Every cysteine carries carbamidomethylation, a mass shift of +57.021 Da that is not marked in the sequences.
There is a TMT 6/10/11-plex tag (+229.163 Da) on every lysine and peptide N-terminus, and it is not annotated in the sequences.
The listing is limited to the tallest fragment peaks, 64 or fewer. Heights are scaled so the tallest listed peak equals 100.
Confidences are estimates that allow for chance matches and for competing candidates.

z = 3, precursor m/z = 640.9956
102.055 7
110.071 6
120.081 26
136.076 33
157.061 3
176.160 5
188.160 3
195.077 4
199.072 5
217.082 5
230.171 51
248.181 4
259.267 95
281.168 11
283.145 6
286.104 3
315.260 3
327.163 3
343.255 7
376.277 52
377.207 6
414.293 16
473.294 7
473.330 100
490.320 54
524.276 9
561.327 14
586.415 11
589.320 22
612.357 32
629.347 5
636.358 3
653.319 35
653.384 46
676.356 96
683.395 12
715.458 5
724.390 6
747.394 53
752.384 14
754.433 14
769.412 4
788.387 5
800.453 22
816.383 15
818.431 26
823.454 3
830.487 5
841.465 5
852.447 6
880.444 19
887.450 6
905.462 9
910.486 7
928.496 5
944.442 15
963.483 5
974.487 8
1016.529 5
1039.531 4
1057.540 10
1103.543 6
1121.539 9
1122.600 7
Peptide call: LAM(+15.99)DAASSEFYNK
Conf.: very strong
Other contenders: none found
Elemental formula: C79[13C]8H135N17[15N]2O27S; Calculated mass: 1919.9705 Da; Precursor mass error: -2.9 ppm; Explained intensity: 58%; Backbone bonds with an ion: 11 of 12; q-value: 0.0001; Source protein: Enolase (eno, P37869); Measured neutral mass: 1919.965 Da; Order not shown by the fragments: S8-E9
Peak identities: 676.356 is b4; 490.320 is y2; 747.394 is b5; 376.277 is y1; 230.171 is intact tag; 653.384 is y3; 136.076 is imm. Y; 612.357 is b4-CH4SO; 120.081 is imm. F; 818.431 is b6; 800.453 is y4; 414.293 is b2; 754.433 is b6-CH4SO; 561.327 is b3; 683.395 is b5-CH4SO; 1057.540 is b9-CH4SO; 905.462 is b7; 1121.539 is b9; 974.487 is b8-H2O; 473.294 is y2-NH3; 102.055 is imm. E; 343.255 is b1; 887.450 is b7-H2O; 928.496 is b8-CH4SO; 217.082 is int SE; 841.465 is b7-CH4SO; 199.072 is int SE-H2O; 1016.529 is y6; 315.260 is a1; 636.358 is y3-NH3
Probably co-isolated: M(+15.99)FEYQM(+15.99)NELPK [z=3] - 473.330 is y2; 524.276 is b2; 586.415 is y3; 653.319 is b3; 715.458 is y4; 816.383 is b4; 944.442 is b5

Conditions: The sample under study is from Bacillus subtilis PY79. Conditions of this sample: strain: PY79; material: mature spores; extract: high pH reversed-phase peptide fraction; fraction: 3. Digestion: trypsin. Instrument for these spectra: Orbitrap Fusion.